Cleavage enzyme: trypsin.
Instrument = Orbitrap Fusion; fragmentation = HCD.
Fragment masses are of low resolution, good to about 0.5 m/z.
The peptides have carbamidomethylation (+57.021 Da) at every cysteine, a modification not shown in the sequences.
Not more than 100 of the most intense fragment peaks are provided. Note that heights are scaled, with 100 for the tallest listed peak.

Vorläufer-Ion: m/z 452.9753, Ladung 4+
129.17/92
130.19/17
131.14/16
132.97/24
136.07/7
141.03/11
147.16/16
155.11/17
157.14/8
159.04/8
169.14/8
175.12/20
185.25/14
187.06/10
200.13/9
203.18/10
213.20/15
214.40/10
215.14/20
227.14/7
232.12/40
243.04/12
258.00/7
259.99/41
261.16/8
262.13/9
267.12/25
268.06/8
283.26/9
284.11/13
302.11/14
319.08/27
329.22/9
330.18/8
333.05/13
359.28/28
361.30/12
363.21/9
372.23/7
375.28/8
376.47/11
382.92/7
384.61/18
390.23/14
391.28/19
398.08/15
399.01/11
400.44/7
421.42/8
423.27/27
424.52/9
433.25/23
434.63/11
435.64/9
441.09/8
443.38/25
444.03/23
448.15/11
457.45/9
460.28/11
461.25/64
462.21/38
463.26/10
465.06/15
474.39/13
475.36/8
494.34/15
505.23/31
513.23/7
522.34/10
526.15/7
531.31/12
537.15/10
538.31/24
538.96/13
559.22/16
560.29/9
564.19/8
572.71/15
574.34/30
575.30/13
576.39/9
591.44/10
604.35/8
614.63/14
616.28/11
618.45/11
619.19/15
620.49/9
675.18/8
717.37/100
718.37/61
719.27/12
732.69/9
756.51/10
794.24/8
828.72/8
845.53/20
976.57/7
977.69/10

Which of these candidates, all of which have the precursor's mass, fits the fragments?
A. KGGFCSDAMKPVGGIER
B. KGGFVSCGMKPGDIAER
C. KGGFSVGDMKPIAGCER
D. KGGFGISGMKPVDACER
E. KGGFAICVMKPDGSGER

E; KGGFAICVMKPDGSGER. b and y ions matched in the spectrum: 11 for A, 13 for B, 8 for C, 9 for D and 19 for E.

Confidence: secure
Explained peaks: 175.12 -> y1, 361.30 -> y3, 448.15 -> y4, 505.23 -> y5, 717.37 -> y7, 423.27 -> y8^2+, 976.57 -> y9, 618.45 -> y11^2+, 390.23 -> b4, 461.25 -> b5, 574.34 -> b6, 157.14 -> y1-H2O, 169.14 -> b2-NH3, 372.23 -> b4-H2O, 215.14 -> a3, 575.30 -> b6 13C, 718.37 -> y7 13C